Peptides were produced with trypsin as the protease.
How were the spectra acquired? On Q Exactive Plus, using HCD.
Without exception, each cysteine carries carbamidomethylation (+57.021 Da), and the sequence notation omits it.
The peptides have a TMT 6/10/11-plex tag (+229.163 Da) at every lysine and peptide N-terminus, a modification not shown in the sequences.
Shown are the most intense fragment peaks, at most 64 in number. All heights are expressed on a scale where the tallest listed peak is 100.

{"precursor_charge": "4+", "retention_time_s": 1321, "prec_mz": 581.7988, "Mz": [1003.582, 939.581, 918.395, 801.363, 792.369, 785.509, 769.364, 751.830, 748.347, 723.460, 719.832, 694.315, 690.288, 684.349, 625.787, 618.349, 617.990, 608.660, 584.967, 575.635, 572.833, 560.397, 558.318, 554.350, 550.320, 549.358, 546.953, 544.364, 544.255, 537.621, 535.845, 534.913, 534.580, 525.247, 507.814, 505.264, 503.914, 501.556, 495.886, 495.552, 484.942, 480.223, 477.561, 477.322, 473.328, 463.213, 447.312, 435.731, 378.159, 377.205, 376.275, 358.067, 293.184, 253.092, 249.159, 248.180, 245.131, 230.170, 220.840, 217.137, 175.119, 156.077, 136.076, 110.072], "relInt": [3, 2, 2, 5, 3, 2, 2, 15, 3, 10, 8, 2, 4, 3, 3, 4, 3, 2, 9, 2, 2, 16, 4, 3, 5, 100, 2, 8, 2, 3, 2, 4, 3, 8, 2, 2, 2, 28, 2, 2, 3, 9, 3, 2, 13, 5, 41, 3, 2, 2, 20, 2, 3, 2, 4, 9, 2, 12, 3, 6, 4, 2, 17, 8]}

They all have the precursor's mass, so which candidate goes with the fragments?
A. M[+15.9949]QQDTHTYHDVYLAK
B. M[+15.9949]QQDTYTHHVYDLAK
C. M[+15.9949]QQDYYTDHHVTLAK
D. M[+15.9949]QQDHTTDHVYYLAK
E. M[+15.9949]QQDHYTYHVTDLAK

Candidate A. Matches (b and y ions) = 15 for A, 9 for B, 6 for C, 12 for D and 6 for E.

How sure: 0.99
Identified fragments:
y(2)	447.312
b(10)(3+)	501.556
y(1)	376.275
Y immonium	136.076
y(3)	560.397
b(10)(2+)	751.830
whole tag	230.170
y(4)	723.460
H immonium	110.072
b(11)(2+)	801.363
b(9)(3+)	463.213
b(11)(3+) M+1	534.913
b(4)-CH4SO	684.349
b(11)(3+)	534.580
b(8)(2+)	625.787
b(4)	748.347
b(1)	377.205
b(7)(2+)	544.255
b(9)(2+)	694.315
b(2)	505.264